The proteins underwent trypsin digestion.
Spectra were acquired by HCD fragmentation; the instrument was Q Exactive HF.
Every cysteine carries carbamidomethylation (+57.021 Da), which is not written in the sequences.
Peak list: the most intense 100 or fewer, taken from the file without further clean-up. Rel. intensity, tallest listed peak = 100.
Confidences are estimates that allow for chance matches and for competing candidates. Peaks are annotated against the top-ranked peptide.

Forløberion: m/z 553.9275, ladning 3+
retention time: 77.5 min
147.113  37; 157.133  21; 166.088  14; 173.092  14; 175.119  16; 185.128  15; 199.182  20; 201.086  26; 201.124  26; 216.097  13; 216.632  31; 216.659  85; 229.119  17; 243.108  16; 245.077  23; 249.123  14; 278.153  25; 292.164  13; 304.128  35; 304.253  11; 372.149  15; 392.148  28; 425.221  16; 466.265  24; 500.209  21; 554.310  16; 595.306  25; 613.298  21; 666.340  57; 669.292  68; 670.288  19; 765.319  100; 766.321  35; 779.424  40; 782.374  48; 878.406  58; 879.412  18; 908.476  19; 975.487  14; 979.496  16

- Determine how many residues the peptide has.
  The peptide is 13 residues long.

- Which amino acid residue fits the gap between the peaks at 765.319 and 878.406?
  The match is leucine or isoleucine (L/I): gap 113.087, residue mass 113.084.

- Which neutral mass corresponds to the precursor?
  1658.761 Da, calculated as (m/z − 1.00728) × 3.

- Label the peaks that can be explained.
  [(147.11, "y1 +K"), (278.15, "y2 +M"), (425.22, "y3 +F"), (669.29, "y5 +DE"), (782.37, "y6 +I"), (216.10, "b2 +SQ"), (765.32, "b6"), (878.41, "b7 +L"), (392.15, "int(DEF)"), (766.32, "b6 isotope"), (879.41, "b7 isotope")]

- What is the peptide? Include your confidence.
  SQRYDDLIDEFMK
Chance of being right: 99%

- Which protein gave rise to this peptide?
  Malic enzyme (ME2, A0A3Q1MWG7), residues 265 to 277.

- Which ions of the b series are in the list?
  b2, b6 and b7.

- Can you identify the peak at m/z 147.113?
  The ion y1 gives the peak at m/z 147.113; it corresponds to the last residue (K), charge 1+.